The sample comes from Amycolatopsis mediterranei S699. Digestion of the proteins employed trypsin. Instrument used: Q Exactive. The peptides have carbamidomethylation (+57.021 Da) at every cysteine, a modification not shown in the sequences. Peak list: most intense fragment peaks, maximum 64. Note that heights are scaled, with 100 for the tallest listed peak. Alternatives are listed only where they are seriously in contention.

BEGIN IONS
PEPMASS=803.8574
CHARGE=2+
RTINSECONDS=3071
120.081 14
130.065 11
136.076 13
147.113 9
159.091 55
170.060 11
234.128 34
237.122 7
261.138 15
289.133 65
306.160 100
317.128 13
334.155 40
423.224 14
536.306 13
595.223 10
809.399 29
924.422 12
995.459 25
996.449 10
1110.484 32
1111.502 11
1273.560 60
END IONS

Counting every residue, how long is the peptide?
13 residues in total.

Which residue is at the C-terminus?
Lysine [K].

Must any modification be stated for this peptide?
Modifications to report: none.

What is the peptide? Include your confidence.
WFYDADGSELFEK
Confidence: near certain

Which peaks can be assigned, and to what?
* 120.081 = F immonium
* 136.076 = Y immonium
* 147.113 = y1+
* 159.091 = W immonium
* 306.160 = a2+
* 334.155 = b2+
* 423.224 = y3+
* 536.306 = y4+
* 809.399 = y7+
* 924.422 = y8+
* 995.459 = y9+
* 1110.484 = y10+
* 1273.560 = y11+